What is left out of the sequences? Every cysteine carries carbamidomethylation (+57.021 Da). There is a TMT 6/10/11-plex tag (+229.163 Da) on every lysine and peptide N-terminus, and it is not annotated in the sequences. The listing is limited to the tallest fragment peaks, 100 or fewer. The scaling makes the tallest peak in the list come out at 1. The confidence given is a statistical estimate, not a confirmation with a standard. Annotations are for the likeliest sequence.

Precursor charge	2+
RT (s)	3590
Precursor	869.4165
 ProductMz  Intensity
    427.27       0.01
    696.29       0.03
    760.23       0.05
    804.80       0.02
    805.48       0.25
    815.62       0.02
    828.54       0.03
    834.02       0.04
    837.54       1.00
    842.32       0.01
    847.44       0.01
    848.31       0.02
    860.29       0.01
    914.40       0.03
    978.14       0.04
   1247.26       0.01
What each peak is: 978.14 is y8; 760.23 is b5
Best hit: M[+15.9949]NPGDLQWM[+15.9949]TAGR, 0.60
Observed mass: 1736.818 Da

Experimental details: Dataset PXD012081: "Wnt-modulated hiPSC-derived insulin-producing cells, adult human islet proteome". The sample analysed here came from Homo sapiens. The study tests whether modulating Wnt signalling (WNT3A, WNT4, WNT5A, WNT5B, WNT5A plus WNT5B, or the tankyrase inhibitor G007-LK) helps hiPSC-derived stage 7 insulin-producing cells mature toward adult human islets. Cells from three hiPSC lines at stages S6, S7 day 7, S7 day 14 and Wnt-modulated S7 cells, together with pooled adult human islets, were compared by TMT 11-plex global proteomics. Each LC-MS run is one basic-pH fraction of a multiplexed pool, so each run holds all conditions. Sample details: run type: fraction series; material: hiPSC-derived pancreatic endocrine cells and adult pancreatic islets (mixed in TMT pool); extract: basic pH reversed-phase peptide fraction. Digestion protease: trypsin. MS/MS on Orbitrap Fusion, fragmentation by CID. Fragment masses are of low resolution, good to about 0.5 m/z.